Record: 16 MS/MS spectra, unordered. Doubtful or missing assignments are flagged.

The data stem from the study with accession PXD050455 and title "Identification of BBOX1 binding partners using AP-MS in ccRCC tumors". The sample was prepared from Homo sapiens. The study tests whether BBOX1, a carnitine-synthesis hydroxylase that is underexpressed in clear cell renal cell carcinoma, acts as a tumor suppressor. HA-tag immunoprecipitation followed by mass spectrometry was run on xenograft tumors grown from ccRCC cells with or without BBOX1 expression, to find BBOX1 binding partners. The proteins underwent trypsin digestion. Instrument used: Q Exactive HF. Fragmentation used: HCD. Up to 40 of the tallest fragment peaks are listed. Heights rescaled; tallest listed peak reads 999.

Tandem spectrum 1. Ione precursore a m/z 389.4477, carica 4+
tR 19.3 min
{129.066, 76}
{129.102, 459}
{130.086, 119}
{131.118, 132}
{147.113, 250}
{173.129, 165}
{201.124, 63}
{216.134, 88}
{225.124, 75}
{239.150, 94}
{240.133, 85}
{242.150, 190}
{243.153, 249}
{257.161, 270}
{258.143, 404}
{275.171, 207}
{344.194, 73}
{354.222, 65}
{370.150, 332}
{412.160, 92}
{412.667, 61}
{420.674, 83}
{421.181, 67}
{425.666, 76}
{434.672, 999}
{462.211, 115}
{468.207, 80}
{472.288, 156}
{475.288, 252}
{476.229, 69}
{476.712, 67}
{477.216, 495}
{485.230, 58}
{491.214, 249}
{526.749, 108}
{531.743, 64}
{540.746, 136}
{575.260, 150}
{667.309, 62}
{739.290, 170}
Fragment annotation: 147.113 -> y1+ +K; 275.171 -> y2+ +Q; 475.288 -> y4+ +SL; 485.230 -> y8++; 216.134 -> b2+ +SK; 344.194 -> b3+ +Q; 739.290 -> b6+ +LED[Cation:Ca]; 370.150 -> b6++; 434.672 -> b7++ +E; 491.214 -> b8++ +L; 540.746 -> b9++ +V; 129.102 -> y1-H2O+; 130.086 -> y1-NH3+; 257.161 -> y2-H2O+; 258.143 -> y2-NH3+; 476.229 -> y8-H2O++; 425.666 -> b7-H2O++; 531.743 -> b9-H2O++; 575.260 -> b10-H2O++; 173.129 -> SL-CO internal; 201.124 -> SL internal; 242.150 -> QL internal
Likeliest peptide: SKQLEDELVSLQK with a calcium ion in place of two protons (+37.947 Da); the site is not settled 90%

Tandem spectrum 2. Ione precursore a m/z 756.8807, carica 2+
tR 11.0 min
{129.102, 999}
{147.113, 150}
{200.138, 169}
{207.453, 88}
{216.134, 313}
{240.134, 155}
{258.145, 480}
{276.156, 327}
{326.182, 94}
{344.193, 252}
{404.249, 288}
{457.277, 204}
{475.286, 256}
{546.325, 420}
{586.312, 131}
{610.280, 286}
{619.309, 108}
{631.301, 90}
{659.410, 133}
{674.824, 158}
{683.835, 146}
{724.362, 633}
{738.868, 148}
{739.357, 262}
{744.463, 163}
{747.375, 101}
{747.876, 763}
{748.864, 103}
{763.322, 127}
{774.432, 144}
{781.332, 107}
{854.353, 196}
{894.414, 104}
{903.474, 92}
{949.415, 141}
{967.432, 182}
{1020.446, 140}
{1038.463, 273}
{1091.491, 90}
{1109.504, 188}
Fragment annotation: 147.113 -> y1+ +K; 276.156 -> y2+ +E; 404.249 -> y3+ +K; 475.286 -> y4+ +A; 546.325 -> y5+ +A; 659.410 -> y6+ +I; 774.432 -> y7+ +D; 903.474 -> y8+ +E; 216.134 -> b2+ +SK; 344.193 -> b3+ +Q; 457.277 -> b4+ +L; 610.280 -> b5+ +E[Cation:Al]; 854.353 -> b7+ +ED; 967.432 -> b8+ +I; 1038.463 -> b9+ +A; 1109.504 -> b10+ +A; 619.309 -> b11++ +K; 683.835 -> b12++ +E; 129.102 -> y1-H2O+; 258.145 -> y2-H2O+; 326.182 -> b3-H2O+; 949.415 -> b8-H2O+; 1020.446 -> b9-H2O+; 1091.491 -> b10-H2O+; 674.824 -> b12-H2O++; 747.876 -> p-H2O++; 200.138 -> AK internal
Likeliest peptide: SKQLEEDIAAKEK + an aluminium ion in place of three protons (+23.958 Da) (site open) 90%

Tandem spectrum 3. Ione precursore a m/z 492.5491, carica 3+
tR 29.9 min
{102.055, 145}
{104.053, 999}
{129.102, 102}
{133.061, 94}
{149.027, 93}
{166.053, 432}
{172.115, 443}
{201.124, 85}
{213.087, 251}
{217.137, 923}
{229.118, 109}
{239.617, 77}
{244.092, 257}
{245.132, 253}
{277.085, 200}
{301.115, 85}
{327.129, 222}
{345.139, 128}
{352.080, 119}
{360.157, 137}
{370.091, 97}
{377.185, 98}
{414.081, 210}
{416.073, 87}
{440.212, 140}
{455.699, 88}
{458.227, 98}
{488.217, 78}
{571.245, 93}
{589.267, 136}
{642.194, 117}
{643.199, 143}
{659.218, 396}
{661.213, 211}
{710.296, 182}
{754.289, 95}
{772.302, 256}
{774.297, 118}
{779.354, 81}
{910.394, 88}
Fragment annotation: 166.053 -> y1+ +M[Oxidation]; 661.213 -> y5+; 774.297 -> y6+ +L; 245.132 -> b2+ +ML; 360.157 -> b3+ +D; 488.217 -> b4+ +Q; 589.267 -> b5+ +T; 102.055 -> y1-CH4SO+; 416.073 -> y3-NH3+; 643.199 -> y5-H2O+; 710.296 -> y6-CH4SO+; 571.245 -> b5-H2O+; 217.137 -> a2+; 201.124 -> LD-CO internal; 229.118 -> LD internal; 244.092 -> DQ internal; 327.129 -> DQT-H2O internal; 345.139 -> DQT internal; 458.227 -> LDQT internal; 104.053 -> M immonium
Likeliest peptide: MLDQTLLDLNEM[Oxidation] with an aluminium ion in place of three protons (+23.958 Da) (unlocalised) 90%

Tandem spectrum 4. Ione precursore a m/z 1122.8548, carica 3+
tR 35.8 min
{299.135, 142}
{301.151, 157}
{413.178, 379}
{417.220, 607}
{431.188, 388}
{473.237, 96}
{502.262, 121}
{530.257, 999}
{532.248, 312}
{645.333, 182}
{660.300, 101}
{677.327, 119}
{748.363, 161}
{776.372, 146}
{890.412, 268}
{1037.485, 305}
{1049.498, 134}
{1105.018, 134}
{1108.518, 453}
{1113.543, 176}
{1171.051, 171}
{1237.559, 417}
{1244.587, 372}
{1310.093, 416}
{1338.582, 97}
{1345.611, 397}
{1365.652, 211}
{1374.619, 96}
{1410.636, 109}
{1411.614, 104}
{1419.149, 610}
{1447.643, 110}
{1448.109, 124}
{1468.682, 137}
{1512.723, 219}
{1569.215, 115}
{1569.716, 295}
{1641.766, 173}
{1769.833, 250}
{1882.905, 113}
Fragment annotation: 417.220 -> y3+ +QNR; 532.248 -> y4+ +D; 645.333 -> y5+ +I; 776.372 -> y6+ +M; 890.412 -> y7+ +N; 1037.485 -> y8+ +F; 1108.518 -> y9+ +A; 1237.559 -> y10+ +E; 1365.652 -> y11+ +K; 1512.723 -> y12+ +F; 1641.766 -> y13+ +E; 1769.833 -> y14+ +Q; 1882.905 -> y15+ +I; 1049.498 -> y17++ +SQ; 1113.543 -> y18++ +Q; 1171.051 -> y19++ +D; 1244.587 -> y20++ +F; 1310.093 -> y21++ +M; 1345.611 -> y22++ +A; 1419.149 -> y23++ +F; 1468.682 -> y24++ +V; 1569.215 -> y26++ +SN; 431.188 -> b4+; 530.257 -> b5+ +V; 677.327 -> b6+ +F; 748.363 -> b7+ +A; 1105.018 -> y18-NH3++; 1410.636 -> y23-NH3++; 299.135 -> b3-H2O+; 413.178 -> b4-H2O+; 660.300 -> b6-NH3+; 1338.582 -> b12-H2O+; 502.262 -> a5+; 301.151 -> SNV internal; 1569.716 -> y26++ 13C
Likeliest peptide: [Carbamidomethyl]-ATSNVFAMFDQSQIQEFKEAFNMIDQNR 70%

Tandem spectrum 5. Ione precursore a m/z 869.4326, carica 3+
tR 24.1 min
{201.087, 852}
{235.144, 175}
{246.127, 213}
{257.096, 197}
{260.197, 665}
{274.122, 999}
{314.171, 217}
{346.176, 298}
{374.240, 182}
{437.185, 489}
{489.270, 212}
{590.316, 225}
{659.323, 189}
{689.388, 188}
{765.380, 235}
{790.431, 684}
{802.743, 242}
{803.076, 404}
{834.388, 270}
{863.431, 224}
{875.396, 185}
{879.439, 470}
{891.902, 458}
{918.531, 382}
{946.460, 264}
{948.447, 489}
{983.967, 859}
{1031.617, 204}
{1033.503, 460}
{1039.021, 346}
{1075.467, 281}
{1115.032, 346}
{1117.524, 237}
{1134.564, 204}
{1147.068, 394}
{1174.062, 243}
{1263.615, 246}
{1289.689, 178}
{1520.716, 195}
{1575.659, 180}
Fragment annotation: 260.197 -> y2+ +LK; 374.240 -> y3+ +N; 489.270 -> y4+ +N[Deamidated]; 590.316 -> y5+ +T; 689.388 -> y6+ +V; 790.431 -> y7+ +T; 918.531 -> y8+ +K; 1031.617 -> y9+ +L; 1289.689 -> y11+ +EE; 946.460 -> y16++; 1039.021 -> y18++ +GK; 1147.068 -> y20++ +SE; 802.743 -> y21+++ +L; 201.087 -> b2+ +AE; 314.171 -> b3+ +L; 875.396 -> b8+; 1075.467 -> b10+ +AE; 1575.659 -> b14+; 1174.062 -> b21++; 863.431 -> p-H2O+++; 803.076 -> y21+++ 13C
Likeliest peptide: AELSEGKC[Carbamidomethyl]AELEEELKTVTN[Deamidated]NLK 70%; or AELSEGKC[Carbamidomethyl]AELEEELKTVTNN[Deamidated]LK 30%

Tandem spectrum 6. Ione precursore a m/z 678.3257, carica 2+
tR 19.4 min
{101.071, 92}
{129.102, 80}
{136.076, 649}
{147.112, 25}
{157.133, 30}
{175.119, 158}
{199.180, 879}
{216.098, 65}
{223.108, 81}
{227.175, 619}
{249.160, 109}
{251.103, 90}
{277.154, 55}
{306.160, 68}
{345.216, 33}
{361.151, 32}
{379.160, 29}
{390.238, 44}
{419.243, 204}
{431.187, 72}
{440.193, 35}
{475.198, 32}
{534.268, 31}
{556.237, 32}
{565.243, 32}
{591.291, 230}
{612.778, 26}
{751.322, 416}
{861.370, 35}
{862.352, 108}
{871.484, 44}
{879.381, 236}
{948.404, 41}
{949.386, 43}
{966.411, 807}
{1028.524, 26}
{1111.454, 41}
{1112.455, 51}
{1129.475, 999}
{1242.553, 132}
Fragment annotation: -
Likeliest peptide: not identified

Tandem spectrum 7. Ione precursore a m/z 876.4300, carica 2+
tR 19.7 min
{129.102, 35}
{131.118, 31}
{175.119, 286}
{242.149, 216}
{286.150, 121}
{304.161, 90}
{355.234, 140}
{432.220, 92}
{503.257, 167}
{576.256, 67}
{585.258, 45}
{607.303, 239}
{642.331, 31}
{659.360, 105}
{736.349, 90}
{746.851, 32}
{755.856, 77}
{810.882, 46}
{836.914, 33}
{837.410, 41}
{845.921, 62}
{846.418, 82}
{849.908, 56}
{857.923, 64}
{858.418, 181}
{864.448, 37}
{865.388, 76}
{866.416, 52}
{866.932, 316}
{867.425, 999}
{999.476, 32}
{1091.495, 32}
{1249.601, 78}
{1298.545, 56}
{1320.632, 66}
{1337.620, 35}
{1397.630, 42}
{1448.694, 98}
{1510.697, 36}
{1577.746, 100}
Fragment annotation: 175.119 -> y1+ +R; 304.161 -> y2+ +E; 432.220 -> y3+ +Q; 503.257 -> y4+ +A; 659.360 -> y5+ +R; 585.258 -> y9++; 1298.545 -> y10+ +E; 1397.630 -> y11+ +V; 1510.697 -> y12+ +L; 755.856 -> y12++; 242.149 -> b2+ +IQ; 355.234 -> b3+ +L; 865.388 -> b7+; 1249.601 -> b10+ +LDR; 1320.632 -> b11+ +A; 1448.694 -> b12+ +Q; 1577.746 -> b13+ +E; 286.150 -> y2-H2O+; 642.331 -> y5-NH3+; 576.256 -> y9-H2O++; 746.851 -> y12-H2O++; 810.882 -> y13-H2O++; 867.425 -> p-H2O++
Likeliest peptide: IQLVEEELDRAQER + an aluminium ion in place of three protons (+23.958 Da) (site open) 90%

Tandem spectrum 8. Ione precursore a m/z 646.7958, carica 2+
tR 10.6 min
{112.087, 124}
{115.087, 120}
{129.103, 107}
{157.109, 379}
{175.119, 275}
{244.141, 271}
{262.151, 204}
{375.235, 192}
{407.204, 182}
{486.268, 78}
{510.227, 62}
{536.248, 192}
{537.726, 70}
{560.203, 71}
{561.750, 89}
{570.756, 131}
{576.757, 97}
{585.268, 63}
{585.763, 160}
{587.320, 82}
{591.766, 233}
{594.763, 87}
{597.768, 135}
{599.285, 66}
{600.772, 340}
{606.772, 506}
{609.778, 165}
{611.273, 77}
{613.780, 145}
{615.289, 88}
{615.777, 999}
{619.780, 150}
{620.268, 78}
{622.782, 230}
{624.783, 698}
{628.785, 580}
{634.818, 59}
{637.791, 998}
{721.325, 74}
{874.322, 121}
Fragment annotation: 175.119 -> y1+ +R; 262.151 -> y2+ +S; 375.235 -> y3+ +I; 244.141 -> b2+ +RS; 407.204 -> b3+ +Y; 560.203 -> b4+ +E[Cation:Al]; 157.109 -> y1-H2O+; 486.268 -> y4-H2O+; 587.320 -> y5-H2O+; 637.791 -> p-H2O++; 112.087 -> R-NH3 immonium
Likeliest peptide: RSYEAGTEISR with an aluminium ion in place of three protons (+23.958 Da); the site is not settled 90%

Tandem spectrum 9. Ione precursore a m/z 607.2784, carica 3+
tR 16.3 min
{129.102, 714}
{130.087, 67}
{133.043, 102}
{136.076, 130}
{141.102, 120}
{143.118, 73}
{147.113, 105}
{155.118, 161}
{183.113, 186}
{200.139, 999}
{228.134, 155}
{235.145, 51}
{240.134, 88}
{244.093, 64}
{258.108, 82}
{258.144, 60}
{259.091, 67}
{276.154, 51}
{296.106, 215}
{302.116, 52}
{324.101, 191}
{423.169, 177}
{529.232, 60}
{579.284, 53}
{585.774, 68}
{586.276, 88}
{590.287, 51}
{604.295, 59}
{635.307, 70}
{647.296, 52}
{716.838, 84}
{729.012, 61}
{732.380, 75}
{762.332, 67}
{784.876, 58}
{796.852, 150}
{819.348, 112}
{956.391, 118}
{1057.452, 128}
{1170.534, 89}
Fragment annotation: 647.296 -> y5+; 762.332 -> y6+ +D; 819.348 -> y7+ +G; 1057.452 -> y9+ +TH; 529.232 -> y9++; 1170.534 -> y10+ +I; 585.774 -> y10++; 635.307 -> y11++ +V; 716.838 -> y12++ +Y; 796.852 -> y13++ +C[Carbamidomethyl]; 228.134 -> b2+ +NI; 258.108 -> y2-H2O+; 259.091 -> y2-NH3+; 200.139 -> a2+; 244.093 -> DQ internal; 296.106 -> C[Carbamidomethyl]Y-CO internal; 324.101 -> C[Carbamidomethyl]Y internal; 423.169 -> C[Carbamidomethyl]YV internal; 133.043 -> C(cam) immonium; 136.076 -> Y immonium; 586.276 -> y10++ 13C
Likeliest peptide: NIC[Carbamidomethyl]YVITHGDAK[Carbamidomethyl]DQE 50%; or NIC[Carbamidomethyl]YVITHGDAKD[Carbamidomethyl]QE 15%; or NIC[Carbamidomethyl]YVITHGD[Carbamidomethyl]AKDQE 5%

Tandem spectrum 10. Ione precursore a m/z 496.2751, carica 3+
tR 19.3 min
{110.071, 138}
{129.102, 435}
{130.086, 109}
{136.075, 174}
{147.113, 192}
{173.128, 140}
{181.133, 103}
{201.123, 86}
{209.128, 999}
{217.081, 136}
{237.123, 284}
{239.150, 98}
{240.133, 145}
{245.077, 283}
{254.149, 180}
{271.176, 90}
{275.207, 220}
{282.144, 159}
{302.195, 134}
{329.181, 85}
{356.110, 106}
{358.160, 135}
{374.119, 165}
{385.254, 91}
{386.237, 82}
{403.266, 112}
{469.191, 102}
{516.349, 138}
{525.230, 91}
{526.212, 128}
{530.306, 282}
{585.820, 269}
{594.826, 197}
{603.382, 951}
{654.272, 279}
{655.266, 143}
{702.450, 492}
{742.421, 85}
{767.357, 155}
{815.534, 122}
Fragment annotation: 147.113 -> y1+ +K; 275.207 -> y2+ +K; 403.266 -> y3+ +Q; 516.349 -> y4+ +L; 603.382 -> y5+ +S; 302.195 -> y5++; 702.450 -> y6+ +V; 815.534 -> y7+ +L; 530.306 -> y9++ +DE; 594.826 -> y10++ +E; 129.102 -> y1-H2O+; 130.086 -> y1-NH3+; 385.254 -> y3-H2O+; 386.237 -> y3-NH3+; 585.820 -> y10-H2O++; 282.144 -> b2-NH3+; 525.230 -> b4-H2O+; 526.212 -> b4-NH3+; 654.272 -> b5-H2O+; 767.357 -> b6-H2O+; 271.176 -> a2+; 173.128 -> SL-CO internal; 201.123 -> SL internal; 217.081 -> ED-CO internal; 245.077 -> ED internal; 329.181 -> SLQ internal; 356.110 -> EDE-H2O internal; 358.160 -> LED internal; 374.119 -> EDE internal
Likeliest peptide: [Carbamidomethyl]-QLEDELVSLQKK 55%

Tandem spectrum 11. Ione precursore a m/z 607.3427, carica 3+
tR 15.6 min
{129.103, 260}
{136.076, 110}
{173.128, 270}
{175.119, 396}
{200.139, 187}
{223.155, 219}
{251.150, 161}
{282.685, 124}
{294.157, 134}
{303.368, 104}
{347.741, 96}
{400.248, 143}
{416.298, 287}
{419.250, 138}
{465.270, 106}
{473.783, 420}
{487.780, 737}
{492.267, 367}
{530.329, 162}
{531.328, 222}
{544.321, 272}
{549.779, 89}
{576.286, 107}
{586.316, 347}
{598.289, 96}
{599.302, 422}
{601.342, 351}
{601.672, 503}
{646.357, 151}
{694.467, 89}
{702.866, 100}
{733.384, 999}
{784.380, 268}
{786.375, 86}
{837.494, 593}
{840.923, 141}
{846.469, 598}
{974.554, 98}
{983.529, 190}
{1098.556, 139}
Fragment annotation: -
Likeliest peptide: unassigned

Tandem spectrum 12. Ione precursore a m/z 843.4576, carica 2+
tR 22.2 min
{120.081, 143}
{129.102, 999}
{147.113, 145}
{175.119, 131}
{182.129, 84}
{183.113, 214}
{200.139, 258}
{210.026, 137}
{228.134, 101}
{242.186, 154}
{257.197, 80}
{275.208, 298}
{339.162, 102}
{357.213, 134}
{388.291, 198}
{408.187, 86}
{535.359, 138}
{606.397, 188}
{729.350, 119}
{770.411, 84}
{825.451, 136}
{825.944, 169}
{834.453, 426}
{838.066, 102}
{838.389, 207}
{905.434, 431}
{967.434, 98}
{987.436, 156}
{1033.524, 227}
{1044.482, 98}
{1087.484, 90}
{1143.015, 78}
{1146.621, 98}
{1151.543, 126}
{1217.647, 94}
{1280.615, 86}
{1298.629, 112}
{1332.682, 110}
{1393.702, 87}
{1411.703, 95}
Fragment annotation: 147.113 -> y1+ +K; 275.208 -> y2+ +K; 388.291 -> y3+ +L; 535.359 -> y4+ +F; 606.397 -> y5+ +A; 357.213 -> b3+ +KVE; 838.389 -> b7+; 967.434 -> b8+ +E; 1151.543 -> b10+ +IA; 1298.629 -> b11+ +F; 1411.703 -> b12+ +L; 770.411 -> b13++ +K; 129.102 -> y1-H2O+; 257.197 -> y2-H2O+; 1280.615 -> b11-H2O+; 1393.702 -> b12-H2O+; 834.453 -> p-H2O++; 120.081 -> F immonium
Likeliest peptide: KVESLQEEIAFLKK and an aluminium ion in place of three protons (+23.958 Da), position not fixed by the fragments 90%

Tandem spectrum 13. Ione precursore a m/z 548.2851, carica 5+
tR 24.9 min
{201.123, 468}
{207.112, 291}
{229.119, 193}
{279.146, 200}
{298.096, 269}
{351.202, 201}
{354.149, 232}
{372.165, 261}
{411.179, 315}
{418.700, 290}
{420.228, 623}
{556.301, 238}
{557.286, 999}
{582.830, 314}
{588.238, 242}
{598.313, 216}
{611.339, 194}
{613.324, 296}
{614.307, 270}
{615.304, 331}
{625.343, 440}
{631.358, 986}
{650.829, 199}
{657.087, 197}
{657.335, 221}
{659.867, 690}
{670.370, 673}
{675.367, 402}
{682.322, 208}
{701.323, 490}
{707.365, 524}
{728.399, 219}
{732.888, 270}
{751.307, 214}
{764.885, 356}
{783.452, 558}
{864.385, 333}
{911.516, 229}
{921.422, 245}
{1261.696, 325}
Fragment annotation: 420.228 -> y3+ +C[Carbamidomethyl]IK; 557.286 -> y4+ +H; 279.146 -> y4++; 670.370 -> y5+ +L; 783.452 -> y6+ +L; 911.516 -> y7+ +Q; 582.830 -> y10++ +PGV; 1261.696 -> y11+ +P; 631.358 -> y11++; 728.399 -> y12++ +H[Carbamidomethyl]; 625.343 -> y16+++; 201.123 -> b2+ +LS; 701.323 -> b6+; 864.385 -> b7+ +Y; 298.096 -> HC[Carbamidomethyl] internal; 351.202 -> PPGV internal; 372.165 -> SFH internal; 411.179 -> LHC[Carbamidomethyl] internal; 613.324 -> PALHH[Carbamidomethyl] internal
Likeliest peptide: LSFHTDYPALHH[Carbamidomethyl]PPGVQLLHC[Carbamidomethyl]IK 65%; or LSFHTDYPALH[Carbamidomethyl]HPPGVQLLHC[Carbamidomethyl]IK 5%

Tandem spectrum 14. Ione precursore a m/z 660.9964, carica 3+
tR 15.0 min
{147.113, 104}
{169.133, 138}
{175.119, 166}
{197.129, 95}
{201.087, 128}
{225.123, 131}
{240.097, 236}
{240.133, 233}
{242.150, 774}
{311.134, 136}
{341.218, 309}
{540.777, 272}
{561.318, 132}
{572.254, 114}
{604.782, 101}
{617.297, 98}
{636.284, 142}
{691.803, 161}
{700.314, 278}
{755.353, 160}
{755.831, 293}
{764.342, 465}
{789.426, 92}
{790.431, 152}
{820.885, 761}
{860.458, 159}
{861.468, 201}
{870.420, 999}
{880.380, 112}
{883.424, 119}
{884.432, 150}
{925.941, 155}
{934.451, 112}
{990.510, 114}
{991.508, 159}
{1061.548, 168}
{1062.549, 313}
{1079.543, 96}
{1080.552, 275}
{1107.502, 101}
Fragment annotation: 175.119 -> y1+ +R; 572.254 -> y10++; 636.284 -> y11++ +Q; 700.314 -> y12++ +Q; 764.342 -> y13++ +Q; 820.885 -> y14++ +L; 870.420 -> y15++ +V; 934.451 -> y16++ +Q; 242.150 -> b2+ +IQ; 341.218 -> b3+ +V; 691.803 -> y12-NH3++; 755.831 -> y13-NH3++; 925.941 -> y16-NH3++; 225.123 -> b2-NH3+; 201.087 -> AE internal
Likeliest peptide: IQVLQQQAD[Dehydrated]DAEERAER 30%; or IQVLQQQADD[Dehydrated]AEERAER 30%; or IQVLQQQADDAE[Dehydrated]ERAER 10%; or IQVLQQQADDAEE[Dehydrated]RAER 10%

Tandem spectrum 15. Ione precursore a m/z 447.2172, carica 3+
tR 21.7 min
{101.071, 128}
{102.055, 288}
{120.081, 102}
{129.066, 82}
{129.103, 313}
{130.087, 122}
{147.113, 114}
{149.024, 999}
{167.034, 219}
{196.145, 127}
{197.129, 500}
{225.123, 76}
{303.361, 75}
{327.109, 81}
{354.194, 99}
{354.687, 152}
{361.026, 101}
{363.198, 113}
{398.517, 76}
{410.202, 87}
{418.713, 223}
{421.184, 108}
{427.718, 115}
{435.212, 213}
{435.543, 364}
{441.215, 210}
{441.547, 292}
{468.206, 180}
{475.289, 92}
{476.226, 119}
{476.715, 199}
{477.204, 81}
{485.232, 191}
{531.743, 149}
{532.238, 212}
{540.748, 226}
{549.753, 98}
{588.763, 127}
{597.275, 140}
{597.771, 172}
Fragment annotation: 147.113 -> y1+ +K; 475.289 -> y4+ +SLQ; 427.718 -> y7++ +E[Cation:Ca]LV; 485.232 -> y8++ +D; 549.753 -> y9++ +E; 129.103 -> y1-H2O+; 130.087 -> y1-NH3+; 418.713 -> y7-H2O++; 476.226 -> y8-H2O++; 476.715 -> y8-NH3++; 540.748 -> y9-H2O++; 225.123 -> b2-NH3+; 468.206 -> b4-H2O+; 101.071 -> a1+; 441.215 -> p-H2O+++; 441.547 -> p-NH3+++; 102.055 -> E immonium
Likeliest peptide: QLEDELVSLQK with a calcium ion in place of two protons (+37.947 Da) (unlocalised) 90%

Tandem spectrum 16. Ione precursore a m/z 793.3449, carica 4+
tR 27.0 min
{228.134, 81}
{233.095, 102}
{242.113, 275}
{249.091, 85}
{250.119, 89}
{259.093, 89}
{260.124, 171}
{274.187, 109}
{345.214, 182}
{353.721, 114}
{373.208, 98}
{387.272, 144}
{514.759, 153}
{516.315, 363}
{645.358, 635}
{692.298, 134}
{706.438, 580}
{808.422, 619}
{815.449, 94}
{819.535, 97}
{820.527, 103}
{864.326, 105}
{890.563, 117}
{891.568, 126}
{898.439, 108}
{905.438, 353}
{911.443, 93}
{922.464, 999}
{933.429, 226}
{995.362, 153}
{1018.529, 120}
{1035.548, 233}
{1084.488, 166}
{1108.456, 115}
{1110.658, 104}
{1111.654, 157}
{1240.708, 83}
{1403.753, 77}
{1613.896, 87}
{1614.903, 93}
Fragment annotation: 274.187 -> y2+ +VR; 387.272 -> y3+ +L; 516.315 -> y4+ +E; 645.358 -> y5+ +E; 808.422 -> y6+ +Y; 922.464 -> y7+ +N; 1035.548 -> y8+ +I; 249.091 -> b2+ +M[Oxidation]T; 864.326 -> b7+; 995.362 -> b8+ +M; 1108.456 -> b9+ +L; 905.438 -> y7-NH3+; 1018.529 -> y8-NH3+; 228.134 -> IN internal; 259.093 -> EE internal
Likeliest peptide: M[Oxidation]TEEEVEMLVAGHEDSN[Deamidated]GC[Carbamidomethyl]INYEELVR 80%; or MTEEEVEM[Oxidation]LVAGHEDSN[Deamidated]GC[Carbamidomethyl]INYEELVR 10%